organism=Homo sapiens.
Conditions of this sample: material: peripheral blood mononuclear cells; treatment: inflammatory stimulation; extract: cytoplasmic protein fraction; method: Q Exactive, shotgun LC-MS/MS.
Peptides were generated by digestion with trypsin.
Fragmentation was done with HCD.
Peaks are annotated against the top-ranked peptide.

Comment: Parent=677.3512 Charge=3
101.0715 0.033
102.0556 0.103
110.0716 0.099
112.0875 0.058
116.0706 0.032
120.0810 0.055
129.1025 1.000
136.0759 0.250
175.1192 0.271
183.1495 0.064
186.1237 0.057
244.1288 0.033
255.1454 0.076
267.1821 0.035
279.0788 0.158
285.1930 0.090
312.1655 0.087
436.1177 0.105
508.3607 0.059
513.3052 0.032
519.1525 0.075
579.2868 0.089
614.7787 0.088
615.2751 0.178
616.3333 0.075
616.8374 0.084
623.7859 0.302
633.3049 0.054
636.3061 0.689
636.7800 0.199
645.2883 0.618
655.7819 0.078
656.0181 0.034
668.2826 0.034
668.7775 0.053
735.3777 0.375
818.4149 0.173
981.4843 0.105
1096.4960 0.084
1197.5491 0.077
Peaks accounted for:
ion	m/z
y1+	175.1192
y5+	579.2868
y6+	636.3061
y7+	735.3777
b2+	186.1237
b3+	285.1930
y2-NH3+	255.1454
y3-NH3+	312.1655
y8-CH4SO+	818.4149
y9-CH4SO+	981.4843
y11-CH4SO+	1197.5491
b3-H2O+	267.1821
b5-H2O+	508.3607
parent-CH4SO+++	656.0181
internal-VGS	244.1288
imm(R-NH3)	112.0875
imm(Y)	136.0759
Likeliest peptide: KGVKIDKTDYM[Oxidation]VGSYGPR 90%
PTMs: oxidation on M11 | Elemental formula: C89H144N24O28S | Error: +0.7 ppm | Cleavages seen: 6 of 17 | Protein match: Rho GDP-dissociation inhibitor 1 (ARHGDIA, P52565) | Location: 135-152 | Protein's organism: Homo sapiens | Residues the ladder does not order: K1-G2, K4-M11, S14-P17